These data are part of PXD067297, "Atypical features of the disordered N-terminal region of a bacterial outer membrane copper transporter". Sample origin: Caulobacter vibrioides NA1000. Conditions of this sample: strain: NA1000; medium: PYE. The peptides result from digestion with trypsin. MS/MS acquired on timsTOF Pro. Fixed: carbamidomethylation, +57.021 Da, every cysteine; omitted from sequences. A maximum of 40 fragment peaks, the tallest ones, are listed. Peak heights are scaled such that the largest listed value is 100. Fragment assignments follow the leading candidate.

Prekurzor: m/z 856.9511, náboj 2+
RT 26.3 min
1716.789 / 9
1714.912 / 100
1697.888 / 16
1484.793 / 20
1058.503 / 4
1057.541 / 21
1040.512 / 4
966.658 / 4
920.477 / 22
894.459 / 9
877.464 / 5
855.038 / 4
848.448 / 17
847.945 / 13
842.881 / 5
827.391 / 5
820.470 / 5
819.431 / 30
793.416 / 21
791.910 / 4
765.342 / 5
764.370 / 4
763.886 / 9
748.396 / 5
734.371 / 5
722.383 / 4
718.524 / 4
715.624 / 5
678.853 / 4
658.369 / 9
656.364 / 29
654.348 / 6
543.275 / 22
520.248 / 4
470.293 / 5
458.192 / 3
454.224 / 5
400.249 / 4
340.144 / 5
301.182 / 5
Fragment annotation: [(454.22, "b4-18"), (543.28, "b5"), (654.35, "b12-17^2"), (656.36, "b6"), (678.85, "y12^2"), (722.38, "y6"), (734.37, "y13-17^2"), (791.91, "y14-17^2"), (793.42, "b7"), (819.43, "y7"), (847.95, "p-18^2"), (848.45, "p-17^2"), (894.46, "b8"), (920.48, "y8"), (1040.51, "y9-17"), (1057.54, "y9"), (1484.79, "y13")]
Sequences that fit:
* LDKDAIHTPGIYVDR - confident
Modifications: none
Bond coverage: 7 of 14
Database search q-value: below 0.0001
Protein match: Succinyl-CoA:3-ketoacid-coenzyme A transferase subunit A (CCNA_00206, A0A0H3C5D7)
Position in protein: 200-214
Measured neutral mass: 1711.888 Da
Specificity: one end was not made by the enzyme
Order not shown by the fragments: L1-D2, D4-A5, G10-R15